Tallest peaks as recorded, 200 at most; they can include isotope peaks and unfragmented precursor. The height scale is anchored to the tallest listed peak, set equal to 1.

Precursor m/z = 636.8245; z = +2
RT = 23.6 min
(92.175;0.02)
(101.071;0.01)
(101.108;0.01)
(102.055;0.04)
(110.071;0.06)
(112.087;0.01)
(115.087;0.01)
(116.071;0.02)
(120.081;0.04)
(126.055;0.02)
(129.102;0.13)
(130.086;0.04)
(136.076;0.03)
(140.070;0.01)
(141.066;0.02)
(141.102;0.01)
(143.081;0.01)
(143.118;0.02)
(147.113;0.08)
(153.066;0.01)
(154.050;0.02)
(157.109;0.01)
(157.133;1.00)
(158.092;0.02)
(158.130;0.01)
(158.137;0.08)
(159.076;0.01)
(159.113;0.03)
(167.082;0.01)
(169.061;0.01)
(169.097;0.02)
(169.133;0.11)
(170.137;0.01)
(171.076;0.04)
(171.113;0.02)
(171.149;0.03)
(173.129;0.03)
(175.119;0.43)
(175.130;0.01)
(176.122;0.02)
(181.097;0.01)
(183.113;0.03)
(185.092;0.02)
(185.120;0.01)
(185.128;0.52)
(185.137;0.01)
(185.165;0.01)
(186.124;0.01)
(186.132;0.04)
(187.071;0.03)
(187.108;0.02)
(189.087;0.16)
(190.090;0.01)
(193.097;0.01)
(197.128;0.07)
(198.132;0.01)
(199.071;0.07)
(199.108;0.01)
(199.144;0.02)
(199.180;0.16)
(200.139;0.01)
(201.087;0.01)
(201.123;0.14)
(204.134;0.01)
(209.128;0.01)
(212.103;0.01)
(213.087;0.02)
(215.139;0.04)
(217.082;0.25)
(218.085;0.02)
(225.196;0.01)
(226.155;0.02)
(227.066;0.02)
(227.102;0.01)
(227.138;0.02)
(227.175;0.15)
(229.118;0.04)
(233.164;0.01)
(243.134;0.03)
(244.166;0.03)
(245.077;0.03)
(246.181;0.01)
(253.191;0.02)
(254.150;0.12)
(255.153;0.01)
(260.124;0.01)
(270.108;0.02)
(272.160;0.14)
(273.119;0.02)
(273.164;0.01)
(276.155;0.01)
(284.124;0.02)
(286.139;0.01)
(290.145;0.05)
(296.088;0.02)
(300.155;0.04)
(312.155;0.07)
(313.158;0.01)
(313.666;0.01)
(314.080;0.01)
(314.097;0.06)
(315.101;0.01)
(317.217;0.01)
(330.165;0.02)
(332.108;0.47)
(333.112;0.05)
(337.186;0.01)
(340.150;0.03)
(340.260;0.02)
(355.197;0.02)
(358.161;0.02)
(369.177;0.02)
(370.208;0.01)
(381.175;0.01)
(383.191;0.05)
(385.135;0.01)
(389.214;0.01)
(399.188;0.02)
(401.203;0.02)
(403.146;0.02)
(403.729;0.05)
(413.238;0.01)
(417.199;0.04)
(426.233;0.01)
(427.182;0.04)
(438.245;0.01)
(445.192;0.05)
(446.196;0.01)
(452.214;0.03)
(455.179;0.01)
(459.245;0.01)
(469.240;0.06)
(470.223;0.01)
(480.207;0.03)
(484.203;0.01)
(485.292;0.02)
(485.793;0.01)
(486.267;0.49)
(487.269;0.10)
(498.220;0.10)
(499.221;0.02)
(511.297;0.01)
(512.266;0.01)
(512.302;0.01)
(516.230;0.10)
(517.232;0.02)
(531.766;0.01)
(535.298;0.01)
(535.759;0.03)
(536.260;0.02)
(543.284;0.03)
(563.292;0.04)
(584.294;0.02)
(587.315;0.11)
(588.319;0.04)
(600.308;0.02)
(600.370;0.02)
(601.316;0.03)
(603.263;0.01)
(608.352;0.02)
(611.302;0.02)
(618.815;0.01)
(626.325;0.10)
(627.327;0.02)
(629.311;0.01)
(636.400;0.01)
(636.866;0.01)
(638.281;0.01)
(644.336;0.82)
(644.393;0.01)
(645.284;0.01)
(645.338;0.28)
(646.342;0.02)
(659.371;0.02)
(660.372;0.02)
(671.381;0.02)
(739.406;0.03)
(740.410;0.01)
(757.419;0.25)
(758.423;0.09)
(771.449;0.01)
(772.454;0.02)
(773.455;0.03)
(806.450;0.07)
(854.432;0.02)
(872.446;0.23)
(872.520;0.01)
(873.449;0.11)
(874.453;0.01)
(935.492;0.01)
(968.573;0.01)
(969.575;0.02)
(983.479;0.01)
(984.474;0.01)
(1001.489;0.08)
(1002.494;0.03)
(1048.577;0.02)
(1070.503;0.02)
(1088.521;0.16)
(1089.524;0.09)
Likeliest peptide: ALSEDIGTPVDR
P(correct): 0.99
Other contenders: none
Chemical formula: C53H89N15O21 | Calculated monoisotopic mass: 1271.6357 Da | Precursor error: -1.0 ppm | Share of listed intensity explained: 77% | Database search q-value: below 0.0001 | From protein: Translation initiation factor IF-2 (infB, B6ENE2) | Residues: 8-19 | Organism: Aliivibrio salmonicida | Neutral mass: 1271.634 Da
Annotation: [(175.12, "y1"), (290.15, "y2"), (389.21, "y3"), (486.27, "y4"), (587.32, "y5"), (644.34, "y6"), (757.42, "y7"), (872.45, "y8"), (1001.49, "y9"), (1088.52, "y10"), (185.13, "b2"), (272.16, "b3"), (401.20, "b4"), (516.23, "b5"), (629.31, "b6"), (157.11, "y1-H2O"), (158.09, "y1-NH3"), (273.12, "y2-NH3"), (469.24, "y4-NH3"), (626.33, "y6-H2O"), (313.67, "y6-H2O²⁺"), (739.41, "y7-H2O"), (370.21, "y7-H2O²⁺"), (854.43, "y8-H2O"), (983.48, "y9-H2O"), (1070.50, "y10-H2O"), (535.76, "y10-H2O²⁺"), (254.15, "b3-H2O"), (383.19, "b4-H2O"), (498.22, "b5-H2O"), (611.30, "b6-H2O"), (157.13, "a2"), (244.17, "a3"), (601.32, "a6"), (141.07, "internal-GT-H2O"), (143.12, "internal-IG-CO"), (159.08, "internal-GT"), (169.13, "internal-PV-CO"), (171.11, "internal-IG"), (173.13, "internal-LS-CO"), (181.10, "internal-TP-H2O"), (183.11, "internal-LS-H2O"), (189.09, "internal-SE-CO"), (197.13, "internal-PV"), (199.07, "internal-SE-H2O"), (199.11, "internal-TP"), (201.12, "internal-LS"), (217.08, "internal-SE"), (227.07, "internal-ED-H2O"), (229.12, "internal-DI"), (245.08, "internal-ED"), (286.14, "internal-DIG"), (312.16, "internal-PVD"), (314.10, "internal-SED-H2O"), (330.17, "internal-LSE"), (332.11, "internal-SED"), (340.15, "internal-EDI-H2O"), (355.20, "internal-GTPV"), (358.16, "internal-EDI"), (445.19, "internal-LSED"), (102.06, "Imm-E"), (112.09, "Imm-R-NH3"), (158.14, "a2+i"), (170.14, "internal-PV-CO+i"), (176.12, "y1+i"), (190.09, "internal-SE-CO+i"), (198.13, "internal-PV+i"), (218.09, "internal-SE+i"), (255.15, "b3-H2O+i"), (273.16, "b3+i"), (313.16, "internal-PVD+i"), (315.10, "internal-SED-H2O+i"), (333.11, "internal-SED+i"), (446.20, "internal-LSED+i"), (487.27, "y4+i"), (499.22, "b5-H2O+i"), (517.23, "b5+i"), (536.26, "y10-H2O²⁺+i"), (588.32, "y5+i"), (627.33, "y6-H2O+i"), (645.34, "y6+i"), (646.34, "y6+2i"), (740.41, "y7-H2O+i"), (758.42, "y7+i"), (873.45, "y8+i"), (874.45, "y8+2i"), (984.47, "y9-H2O+i"), (1002.49, "y9+i"), (1089.52, "y10+i")]

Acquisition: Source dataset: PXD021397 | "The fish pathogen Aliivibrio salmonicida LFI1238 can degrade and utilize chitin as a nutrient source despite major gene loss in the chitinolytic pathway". Biological source: Aliivibrio salmonicida LFI1238. The study tests whether the fish pathogen Aliivibrio salmonicida LFI1238 can degrade and use chitin despite gene decay in its chitinolytic pathway. Proteomics was done on cultures grown on beta-chitin as the sole carbon source, split into supernatant, cell pellet and substrate-bound fractions, to detect the chitinase and lytic polysaccharide monooxygenases. Proteins were digested with trypsin. Fragmentation was carried out by HCD, with Q Exactive as the instrument.